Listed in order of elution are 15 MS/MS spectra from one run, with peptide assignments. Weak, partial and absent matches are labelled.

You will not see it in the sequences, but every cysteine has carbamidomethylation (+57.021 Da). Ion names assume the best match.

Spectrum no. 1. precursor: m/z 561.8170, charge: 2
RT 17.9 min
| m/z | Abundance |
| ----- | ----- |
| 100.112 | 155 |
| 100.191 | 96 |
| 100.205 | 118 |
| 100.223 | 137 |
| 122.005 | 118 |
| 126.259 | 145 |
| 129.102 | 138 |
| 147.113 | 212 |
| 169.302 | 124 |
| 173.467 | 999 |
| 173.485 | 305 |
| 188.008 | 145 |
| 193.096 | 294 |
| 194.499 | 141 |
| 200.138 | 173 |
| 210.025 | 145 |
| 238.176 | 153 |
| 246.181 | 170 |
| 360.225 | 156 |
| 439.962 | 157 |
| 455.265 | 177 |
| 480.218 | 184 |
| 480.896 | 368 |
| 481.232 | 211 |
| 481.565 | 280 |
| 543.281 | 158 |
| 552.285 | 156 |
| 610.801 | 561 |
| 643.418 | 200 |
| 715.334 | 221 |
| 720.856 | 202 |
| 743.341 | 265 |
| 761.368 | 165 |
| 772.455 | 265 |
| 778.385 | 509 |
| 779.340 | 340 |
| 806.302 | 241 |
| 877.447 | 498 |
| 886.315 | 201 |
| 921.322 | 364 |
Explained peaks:
  129.102 a2
  147.113 y1
  246.181 y2
  455.265 y9^2
  480.218 b5
  643.418 y7
  772.455 y8
  778.385 b9
  877.447 b10
Candidate sequences:
- VGGHEGAGIVVK | confident, 99%
Elemental formula: C49H83N15O15
Error: +0.1 ppm
Explained intensity: 24%
Cleavages seen: 6 of 11
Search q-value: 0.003
From protein: alcohol dehydrogenase (SJAG_01414, B6K422)

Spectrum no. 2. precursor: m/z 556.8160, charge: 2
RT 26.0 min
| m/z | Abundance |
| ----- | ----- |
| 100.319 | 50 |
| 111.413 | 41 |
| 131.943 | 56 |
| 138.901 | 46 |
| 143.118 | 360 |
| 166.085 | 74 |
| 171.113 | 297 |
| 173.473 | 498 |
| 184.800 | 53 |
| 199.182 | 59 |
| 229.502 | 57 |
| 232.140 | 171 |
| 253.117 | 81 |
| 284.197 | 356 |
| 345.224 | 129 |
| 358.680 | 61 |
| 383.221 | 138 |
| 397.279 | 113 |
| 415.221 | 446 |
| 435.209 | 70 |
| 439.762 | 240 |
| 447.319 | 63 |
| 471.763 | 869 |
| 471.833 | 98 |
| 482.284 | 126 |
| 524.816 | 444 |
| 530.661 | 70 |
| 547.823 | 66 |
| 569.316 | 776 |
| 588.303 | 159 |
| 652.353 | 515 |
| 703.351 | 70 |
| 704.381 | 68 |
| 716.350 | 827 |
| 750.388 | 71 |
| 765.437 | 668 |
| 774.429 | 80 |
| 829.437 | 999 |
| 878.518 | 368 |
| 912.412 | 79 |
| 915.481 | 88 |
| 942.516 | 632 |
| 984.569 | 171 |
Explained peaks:
  143.118 a2
  171.113 b2
  232.140 y2
  284.197 b3
  345.224 y3
  358.680 y6^2
  383.221 y7-CH4SO^2
  397.279 b4
  415.221 y7^2
  439.762 y8-CH4SO^2
  471.763 y8^2
  482.284 y4
  524.816 precursor-CH4SO^2
  569.316 y5
  652.353 y6-CH4SO
  716.350 y6
  765.437 y7-CH4SO
  829.437 y7
  878.518 y8-CH4SO
  942.516 y8
Candidate sequences:
- AVILM[Oxidation]SHLGR | confident, 99%
Elemental formula: C48H85N15O13S
Error: +0.2 ppm
Explained intensity: 80%
Cleavages seen: 7 of 9
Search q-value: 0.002
From protein: Phosphoglycerate kinase (pgk1, B6K4U7)

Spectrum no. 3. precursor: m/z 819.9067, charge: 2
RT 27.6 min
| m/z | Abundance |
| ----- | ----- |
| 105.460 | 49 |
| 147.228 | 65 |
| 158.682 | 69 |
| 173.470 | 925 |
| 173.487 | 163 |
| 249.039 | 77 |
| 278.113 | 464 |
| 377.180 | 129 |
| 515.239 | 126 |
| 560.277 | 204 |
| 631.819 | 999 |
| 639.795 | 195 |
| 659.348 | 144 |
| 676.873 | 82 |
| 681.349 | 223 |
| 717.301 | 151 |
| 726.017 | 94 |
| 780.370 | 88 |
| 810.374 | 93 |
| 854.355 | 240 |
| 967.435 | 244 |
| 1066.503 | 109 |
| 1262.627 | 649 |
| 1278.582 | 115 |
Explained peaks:
  278.113 b2
  377.180 b3
  515.239 y4
  631.819 y11^2
  681.349 y12^2
  717.301 y6
  854.355 y7
  967.435 y8
  1066.503 y9
  1262.627 y11
Candidate sequences:
- YNVPVVLHSDHCAK | confident, 99%
Elemental formula: C72H111N21O21S
Error: +0.3 ppm
Explained intensity: 59%
Cleavages seen: 7 of 13
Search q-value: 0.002
From protein: Fructose-bisphosphate aldolase (SJAG_03373, B6K424)

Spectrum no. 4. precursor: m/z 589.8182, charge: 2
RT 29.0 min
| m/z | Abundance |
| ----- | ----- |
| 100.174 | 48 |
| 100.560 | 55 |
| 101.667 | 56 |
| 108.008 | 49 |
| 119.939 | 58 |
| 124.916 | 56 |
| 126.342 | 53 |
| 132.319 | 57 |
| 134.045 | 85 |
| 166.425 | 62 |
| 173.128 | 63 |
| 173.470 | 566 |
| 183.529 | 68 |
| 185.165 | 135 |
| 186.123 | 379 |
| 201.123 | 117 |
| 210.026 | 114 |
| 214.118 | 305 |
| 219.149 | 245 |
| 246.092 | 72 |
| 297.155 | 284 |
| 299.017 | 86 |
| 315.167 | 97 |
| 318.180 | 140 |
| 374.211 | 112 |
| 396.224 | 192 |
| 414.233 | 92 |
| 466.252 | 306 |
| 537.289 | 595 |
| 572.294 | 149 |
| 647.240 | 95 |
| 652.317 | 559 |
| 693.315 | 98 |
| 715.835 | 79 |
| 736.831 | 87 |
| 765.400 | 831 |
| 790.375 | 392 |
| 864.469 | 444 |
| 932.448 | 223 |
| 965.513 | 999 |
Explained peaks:
  173.128 int. VT-CO
  186.123 a2
  201.123 int. VT
  214.118 b2
  297.155 b3-H2O
  315.167 b3
  396.224 b4-H2O
  414.233 b4
  466.252 y4
  537.289 y5
  652.317 y6
  765.400 y7
  864.469 y8
  965.513 y9
Candidate sequences:
- NVTVIDAPGHR | confident, 99%
Elemental formula: C50H83N17O16
Error: +1.3 ppm
Explained intensity: 62%
Cleavages seen: 6 of 10
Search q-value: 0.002

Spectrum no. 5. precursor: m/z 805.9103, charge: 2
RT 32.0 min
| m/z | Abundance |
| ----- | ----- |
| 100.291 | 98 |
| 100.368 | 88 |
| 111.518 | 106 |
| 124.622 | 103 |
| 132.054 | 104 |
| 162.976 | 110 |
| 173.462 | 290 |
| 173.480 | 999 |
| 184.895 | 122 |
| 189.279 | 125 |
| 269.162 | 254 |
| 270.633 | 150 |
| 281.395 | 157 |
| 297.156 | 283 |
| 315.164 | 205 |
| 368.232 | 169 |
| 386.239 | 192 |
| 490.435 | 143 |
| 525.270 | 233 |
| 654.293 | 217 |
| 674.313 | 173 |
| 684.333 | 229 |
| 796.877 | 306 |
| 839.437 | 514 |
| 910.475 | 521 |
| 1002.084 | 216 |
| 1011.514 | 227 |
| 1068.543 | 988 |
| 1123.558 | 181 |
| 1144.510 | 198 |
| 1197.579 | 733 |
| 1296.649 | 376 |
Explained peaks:
  297.156 b4-H2O
  315.164 b4
  525.270 b6-H2O
  839.437 y9
  910.475 y10
  1011.514 y11
  1068.543 y12
  1197.579 y13
  1296.649 y14
Candidate sequences:
- GGTVVEGTAGNTGIGLAH | probable, 90%
Elemental formula: C67H111N21O25
Error: +0.0 ppm
Explained intensity: 46%
Cleavages seen: 6 of 17
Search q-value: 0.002
From protein: Cysteine synthase 1 (cys11, B6JW15)

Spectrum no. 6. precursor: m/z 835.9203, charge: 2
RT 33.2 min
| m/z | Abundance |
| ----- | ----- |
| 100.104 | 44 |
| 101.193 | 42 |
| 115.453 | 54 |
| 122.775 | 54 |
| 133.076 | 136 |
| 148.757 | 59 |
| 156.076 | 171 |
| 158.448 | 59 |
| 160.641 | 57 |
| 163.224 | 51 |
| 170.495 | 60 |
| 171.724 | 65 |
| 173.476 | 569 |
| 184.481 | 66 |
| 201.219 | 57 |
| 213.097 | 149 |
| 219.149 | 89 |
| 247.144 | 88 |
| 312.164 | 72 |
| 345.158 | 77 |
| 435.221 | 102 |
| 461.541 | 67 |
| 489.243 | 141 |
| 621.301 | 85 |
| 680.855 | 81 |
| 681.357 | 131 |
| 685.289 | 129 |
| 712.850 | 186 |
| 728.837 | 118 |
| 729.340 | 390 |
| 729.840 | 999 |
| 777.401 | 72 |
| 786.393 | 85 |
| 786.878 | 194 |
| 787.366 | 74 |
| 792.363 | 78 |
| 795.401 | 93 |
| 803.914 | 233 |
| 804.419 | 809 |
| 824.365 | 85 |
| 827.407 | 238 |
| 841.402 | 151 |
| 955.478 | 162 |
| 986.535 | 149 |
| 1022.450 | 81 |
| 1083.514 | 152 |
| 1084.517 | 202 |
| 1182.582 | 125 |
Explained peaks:
  156.076 y1
  213.097 y2
  219.149 a2
  247.144 b2
  312.164 y3
  489.243 b4
  621.301 y6-CH4SO
  685.289 y6
  712.850 y12^2
  777.401 y7-CH4SO
  786.393 y13^2
  803.914 precursor-CH4SO^2
  824.365 y7-NH3
  827.407 precursor-NH3^2
  841.402 y7
  986.535 b8
  1083.514 y9
  1084.517 y9 iso1
  1182.582 y10
Candidate sequences:
- VFNQVEIRPEM[Oxidation]VGH | confident, 99%
Elemental formula: C73H115N21O22S
Error: +0.9 ppm
Explained intensity: 35%
Cleavages seen: 9 of 13
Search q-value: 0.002

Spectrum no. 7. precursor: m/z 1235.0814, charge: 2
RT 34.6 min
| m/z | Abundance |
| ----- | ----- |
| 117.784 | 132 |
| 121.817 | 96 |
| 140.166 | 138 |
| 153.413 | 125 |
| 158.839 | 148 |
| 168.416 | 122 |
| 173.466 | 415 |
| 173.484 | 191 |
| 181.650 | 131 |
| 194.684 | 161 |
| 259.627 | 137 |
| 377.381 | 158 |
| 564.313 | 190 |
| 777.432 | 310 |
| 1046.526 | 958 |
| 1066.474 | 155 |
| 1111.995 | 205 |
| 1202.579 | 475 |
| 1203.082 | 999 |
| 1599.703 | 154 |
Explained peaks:
  564.313 y5
  777.432 y7
  1046.526 y10
  1066.474 b9
  1111.995 b21^2
  1202.579 precursor-CH4SO^2
  1203.082 precursor-CH4SO^2 iso1
Candidate sequences:
- SVEM[Oxidation]HHESLEAGVPGDNVGFNVK at M+1 | possible, 60%

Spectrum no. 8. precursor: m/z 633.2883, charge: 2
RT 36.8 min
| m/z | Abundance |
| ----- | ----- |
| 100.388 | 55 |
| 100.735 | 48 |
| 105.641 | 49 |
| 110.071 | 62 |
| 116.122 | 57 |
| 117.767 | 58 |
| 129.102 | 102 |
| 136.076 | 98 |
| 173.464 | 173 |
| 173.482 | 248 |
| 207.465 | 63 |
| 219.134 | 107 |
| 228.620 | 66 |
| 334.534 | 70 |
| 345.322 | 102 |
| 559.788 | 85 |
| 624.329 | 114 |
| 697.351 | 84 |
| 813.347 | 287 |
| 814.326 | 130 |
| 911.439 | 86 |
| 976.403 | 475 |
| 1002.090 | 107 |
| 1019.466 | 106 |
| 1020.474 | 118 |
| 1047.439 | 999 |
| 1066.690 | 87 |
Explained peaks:
  136.076 Imm-Y
  219.134 y2
  813.347 b7
  976.403 b8
  1047.439 b9
Candidate sequences:
- KYFDSGDYALS | likely, 75%

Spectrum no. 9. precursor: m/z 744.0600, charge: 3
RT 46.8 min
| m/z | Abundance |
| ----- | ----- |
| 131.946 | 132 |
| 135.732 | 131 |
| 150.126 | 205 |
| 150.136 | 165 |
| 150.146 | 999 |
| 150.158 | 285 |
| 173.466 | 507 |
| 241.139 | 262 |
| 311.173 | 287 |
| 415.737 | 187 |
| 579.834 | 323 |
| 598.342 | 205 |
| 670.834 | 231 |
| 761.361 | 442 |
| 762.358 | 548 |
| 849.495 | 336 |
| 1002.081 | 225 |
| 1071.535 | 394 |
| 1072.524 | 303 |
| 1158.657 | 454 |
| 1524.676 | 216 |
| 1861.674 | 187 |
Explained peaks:
  311.173 int. PAAA
  415.737 y8-H2O^2
  579.834 y12^2
  761.361 b7
  762.358 b7 iso1
  1071.535 b11
  1158.657 y12
Candidate sequences:
- HPNDPTVPAAAPAAAGLFSSPLK at M+1 | possible, 50%

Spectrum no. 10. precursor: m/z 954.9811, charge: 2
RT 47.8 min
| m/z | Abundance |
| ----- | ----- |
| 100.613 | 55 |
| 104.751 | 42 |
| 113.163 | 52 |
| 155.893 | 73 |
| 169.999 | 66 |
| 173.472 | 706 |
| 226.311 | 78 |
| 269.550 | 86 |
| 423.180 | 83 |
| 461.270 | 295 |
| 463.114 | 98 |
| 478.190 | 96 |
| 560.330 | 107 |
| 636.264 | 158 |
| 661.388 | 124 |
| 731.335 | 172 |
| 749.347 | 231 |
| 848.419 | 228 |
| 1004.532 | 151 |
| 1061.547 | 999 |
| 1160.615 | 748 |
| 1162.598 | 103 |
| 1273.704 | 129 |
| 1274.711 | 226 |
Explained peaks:
  461.270 y4
  478.190 int. SDFQ
  560.330 y5
  636.264 b6
  661.388 y6
  731.335 b7-H2O
  749.347 b7
  848.419 b8
  1004.532 y9
  1061.547 y10
  1160.615 y11
  1273.704 y12
Candidate sequences:
- ASSDFQIVGDDLTVTNVK | probable, 90%
Elemental formula: C82H133N21O31
Error: +0.0 ppm
Explained intensity: 67%
Cleavages seen: 7 of 17
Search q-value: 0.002

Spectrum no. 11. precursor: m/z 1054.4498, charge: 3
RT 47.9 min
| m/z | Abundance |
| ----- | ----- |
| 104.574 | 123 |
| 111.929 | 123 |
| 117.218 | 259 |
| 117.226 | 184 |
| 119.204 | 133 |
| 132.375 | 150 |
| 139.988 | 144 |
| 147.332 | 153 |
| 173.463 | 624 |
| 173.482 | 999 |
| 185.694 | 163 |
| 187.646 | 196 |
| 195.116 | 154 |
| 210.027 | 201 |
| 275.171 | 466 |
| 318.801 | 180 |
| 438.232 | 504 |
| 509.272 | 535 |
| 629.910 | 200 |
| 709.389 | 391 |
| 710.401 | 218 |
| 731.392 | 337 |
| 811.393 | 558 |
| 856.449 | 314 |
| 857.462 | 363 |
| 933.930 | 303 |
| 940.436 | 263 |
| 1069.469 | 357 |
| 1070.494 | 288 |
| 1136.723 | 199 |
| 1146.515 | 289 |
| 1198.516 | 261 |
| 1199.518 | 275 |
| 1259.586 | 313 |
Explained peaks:
  275.171 y3
  438.232 y4
  509.272 y5
  709.389 y7
  811.393 b9
  856.449 y8
  940.436 b10
  1069.469 b11
  1198.516 b12
  1199.518 b12 iso1
  1259.586 y11
Candidate sequences:
- IPGGASQAEEEEEGEDLCNCEFSLAYGAK at M+1 | probable, 90%
Elemental formula: C131H198N34O53S2
Explained intensity: 41%
Cleavages seen: 10 of 28
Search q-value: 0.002
From protein: Elongation factor 3 (tef3, B6K119)

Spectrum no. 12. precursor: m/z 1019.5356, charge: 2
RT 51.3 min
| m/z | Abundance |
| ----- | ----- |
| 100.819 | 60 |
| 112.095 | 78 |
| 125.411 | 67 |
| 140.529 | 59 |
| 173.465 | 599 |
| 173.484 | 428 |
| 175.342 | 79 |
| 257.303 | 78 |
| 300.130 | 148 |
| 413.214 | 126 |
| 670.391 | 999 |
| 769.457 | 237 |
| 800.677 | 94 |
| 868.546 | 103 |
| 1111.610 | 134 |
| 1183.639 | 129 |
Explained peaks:
  300.130 b3
  413.214 b4
  670.391 y6
  769.457 y7
  1111.610 y10
Candidate sequences:
- NGQLVDVEANEVVPGDILR at M+1 | probable, 90%
Elemental formula: C87H145N25O31
Explained intensity: 48%
Cleavages seen: 5 of 18
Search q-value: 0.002
From protein: Plasma membrane ATPase (SJAG_01129, B6JZT9)

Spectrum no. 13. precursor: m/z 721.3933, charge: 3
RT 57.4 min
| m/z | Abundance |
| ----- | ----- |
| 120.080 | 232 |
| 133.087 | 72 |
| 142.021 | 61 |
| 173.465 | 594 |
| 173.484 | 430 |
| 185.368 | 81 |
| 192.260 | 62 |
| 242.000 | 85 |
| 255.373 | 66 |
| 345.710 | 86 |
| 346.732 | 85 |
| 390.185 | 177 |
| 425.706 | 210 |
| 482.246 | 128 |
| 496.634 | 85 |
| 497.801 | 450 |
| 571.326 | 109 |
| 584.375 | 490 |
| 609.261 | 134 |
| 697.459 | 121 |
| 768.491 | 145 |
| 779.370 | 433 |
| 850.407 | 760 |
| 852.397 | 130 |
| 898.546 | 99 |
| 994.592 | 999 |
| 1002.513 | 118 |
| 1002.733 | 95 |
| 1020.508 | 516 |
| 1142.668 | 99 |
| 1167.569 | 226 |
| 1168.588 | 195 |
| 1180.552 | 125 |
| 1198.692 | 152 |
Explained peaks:
  120.080 Imm-F
  390.185 b8^2
  425.706 b9^2
  482.246 b10^2
  497.801 y9^2
  571.326 y10^2
  584.375 y5
  609.261 b6
  697.459 y6
  768.491 y7
  779.370 b8
  850.407 b9
  994.592 y9
  1002.513 b11-H2O
  1020.508 b11
  1167.569 b12
  1198.692 y11
Candidate sequences:
- HEAAEALGALGFPEALPVLQK at M+1 | probable, 90%
Elemental formula: C99H157N25O29
Explained intensity: 69%
Cleavages seen: 9 of 20
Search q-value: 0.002
From protein: Deoxyhypusine hydroxylase (mmd1, B6K221)

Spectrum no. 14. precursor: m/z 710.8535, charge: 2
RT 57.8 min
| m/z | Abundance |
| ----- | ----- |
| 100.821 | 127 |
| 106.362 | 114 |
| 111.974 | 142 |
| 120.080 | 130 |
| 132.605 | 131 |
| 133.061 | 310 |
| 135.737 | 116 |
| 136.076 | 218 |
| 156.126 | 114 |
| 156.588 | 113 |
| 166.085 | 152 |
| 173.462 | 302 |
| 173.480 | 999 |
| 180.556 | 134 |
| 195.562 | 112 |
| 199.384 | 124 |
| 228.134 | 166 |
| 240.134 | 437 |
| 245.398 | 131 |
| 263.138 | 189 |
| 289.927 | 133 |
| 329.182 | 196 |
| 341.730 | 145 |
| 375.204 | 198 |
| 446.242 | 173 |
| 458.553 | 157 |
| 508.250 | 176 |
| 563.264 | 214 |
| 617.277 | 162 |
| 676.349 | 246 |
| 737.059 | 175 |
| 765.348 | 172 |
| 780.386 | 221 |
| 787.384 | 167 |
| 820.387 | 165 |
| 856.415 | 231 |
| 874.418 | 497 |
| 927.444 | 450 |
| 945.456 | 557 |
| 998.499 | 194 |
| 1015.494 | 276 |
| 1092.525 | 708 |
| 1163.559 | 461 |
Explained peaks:
  120.080 Imm-F
  166.085 y1
  240.134 b3-H2O
  329.182 b4
  617.277 y5
  787.384 y7
  856.415 y8-H2O
  874.418 y8
  927.444 y9-H2O
  945.456 y9
  998.499 b11
  1092.525 y10
  1163.559 y11
Candidate sequences:
- GTVAFASGLHGWAF | confident, 99%
Elemental formula: C68H93N17O17
Error: -0.8 ppm
Explained intensity: 42%
Cleavages seen: 8 of 13
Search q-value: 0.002
From protein: Elongation factor 2 (eft2b, B6JXX7)

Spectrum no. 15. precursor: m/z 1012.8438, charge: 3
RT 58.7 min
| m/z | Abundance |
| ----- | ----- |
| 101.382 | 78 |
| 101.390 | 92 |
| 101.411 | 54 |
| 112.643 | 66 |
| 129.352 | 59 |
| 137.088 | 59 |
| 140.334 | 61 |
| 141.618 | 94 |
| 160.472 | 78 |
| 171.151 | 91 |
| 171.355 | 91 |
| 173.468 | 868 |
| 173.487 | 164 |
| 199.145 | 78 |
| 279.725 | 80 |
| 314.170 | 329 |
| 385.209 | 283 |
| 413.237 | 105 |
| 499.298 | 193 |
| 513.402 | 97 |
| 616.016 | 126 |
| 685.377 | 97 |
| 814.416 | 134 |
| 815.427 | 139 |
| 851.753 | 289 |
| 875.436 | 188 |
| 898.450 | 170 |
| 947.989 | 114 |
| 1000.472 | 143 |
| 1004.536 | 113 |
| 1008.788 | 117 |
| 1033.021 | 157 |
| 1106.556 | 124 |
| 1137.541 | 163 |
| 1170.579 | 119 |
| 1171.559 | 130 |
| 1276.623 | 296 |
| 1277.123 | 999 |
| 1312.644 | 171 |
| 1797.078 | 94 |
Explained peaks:
  171.151 a2
  199.145 b2
  314.170 b3
  385.209 int. VDVA
  413.237 b4
  499.298 y4
  814.416 y7
  1000.472 y8
  1137.541 y9
  1170.579 y20^2
  1276.623 y22^2
  1277.123 y22^2 iso1
Candidate sequences:
- VVDVAPDEFGIVSQDTIIHWEGEPINR at M+1 | likely, 80%
- VVDVAPDEFGIVSQ[Deamidated]DTIIHWEGEPINR | unlikely, 5%
The 1 Da shift has two readings: isotope or deamidation.
From protein: AAA family ATPase Cdc48 (cdc48, B6K3Z7)

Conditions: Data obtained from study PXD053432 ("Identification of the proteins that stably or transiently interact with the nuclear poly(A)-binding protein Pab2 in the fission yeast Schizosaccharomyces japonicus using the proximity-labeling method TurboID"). The sample comes from Schizosaccharomyces japonicus. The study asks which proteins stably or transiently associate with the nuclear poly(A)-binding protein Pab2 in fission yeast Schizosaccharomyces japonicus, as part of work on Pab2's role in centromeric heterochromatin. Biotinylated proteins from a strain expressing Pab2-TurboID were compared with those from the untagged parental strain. The sample: material: vegetative cells; genotype: Pab2-TurboID fusion; treatment: bait: Pab2-TurboID proximity labeling; extract: streptavidin enrichment of biotinylated proteins. Proteins were proteolysed with trypsin. Acquisition details: instrument Orbitrap Fusion, fragmentation HCD.